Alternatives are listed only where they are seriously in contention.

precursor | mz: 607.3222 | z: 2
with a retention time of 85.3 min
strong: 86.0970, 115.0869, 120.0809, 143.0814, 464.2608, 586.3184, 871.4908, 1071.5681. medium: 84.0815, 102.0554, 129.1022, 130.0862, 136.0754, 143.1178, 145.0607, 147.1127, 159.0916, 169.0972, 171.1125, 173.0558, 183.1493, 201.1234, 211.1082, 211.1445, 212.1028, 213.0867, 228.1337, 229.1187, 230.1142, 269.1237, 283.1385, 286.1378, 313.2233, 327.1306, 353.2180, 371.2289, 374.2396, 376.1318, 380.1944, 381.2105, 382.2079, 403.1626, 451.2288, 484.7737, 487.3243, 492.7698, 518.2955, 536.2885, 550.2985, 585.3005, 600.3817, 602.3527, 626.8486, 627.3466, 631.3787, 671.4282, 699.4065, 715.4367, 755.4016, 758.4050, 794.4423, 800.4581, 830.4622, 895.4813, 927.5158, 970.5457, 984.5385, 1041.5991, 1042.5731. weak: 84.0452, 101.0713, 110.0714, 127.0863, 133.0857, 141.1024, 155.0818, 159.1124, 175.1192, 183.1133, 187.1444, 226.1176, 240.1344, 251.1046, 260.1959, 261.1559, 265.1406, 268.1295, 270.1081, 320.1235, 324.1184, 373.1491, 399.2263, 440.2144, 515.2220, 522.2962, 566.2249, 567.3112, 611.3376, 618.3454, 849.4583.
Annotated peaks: 115.09 = a1+, 86.10 = imm. L/I, 143.08 = b1+, 464.26 = y8++, 1071.57 = y10+, 927.52 = y8+, 147.11 = y1+, 602.35 = y5+, 129.10 = y1-H2O+, 212.10 = b2-H2O+, 984.54 = y9+, 374.24 = y3+, 492.77 = y9++, 269.12 = b3-H2O+, 830.46 = y7+, 715.44 = y6+, 487.32 = y4+, 536.29 = y10++, 84.08 = imm. K-NH3, 130.09 = y1-NH3+, 230.11 = b2+, 260.20 = y2+, 270.11 = int. GPD
Sequence: [Carbamyl]-VSGPDLDLNLK - near certain
Modified residues: carbamylation on the N-terminus; Chemical formula: C52H88N14O19; Monoisotopic mass: 1212.6350 Da; Error: -4.3 ppm; Taxon: Homo sapiens; Neutral mass: 1212.630 Da; Residues the ladder does not order: none
Likely interfering peptide: AVGLAEAALGLAR, 2+, precursor 606.36. Ions: 171.11 = b2+, 175.12 = y1+, 228.13 = b3+, 600.38 = y6+, 800.46 = y8+, 1041.60 = y11+

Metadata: The sample originates from Homo sapiens. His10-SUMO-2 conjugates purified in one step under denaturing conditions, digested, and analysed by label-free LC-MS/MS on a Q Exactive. Experimental condition: strain: U2OS; treatment: hydroxyurea; time: 24 h; extract: His10-SUMO-2 conjugate purification (denaturing). Digestion: trypsin. Fragmentation technique: HCD.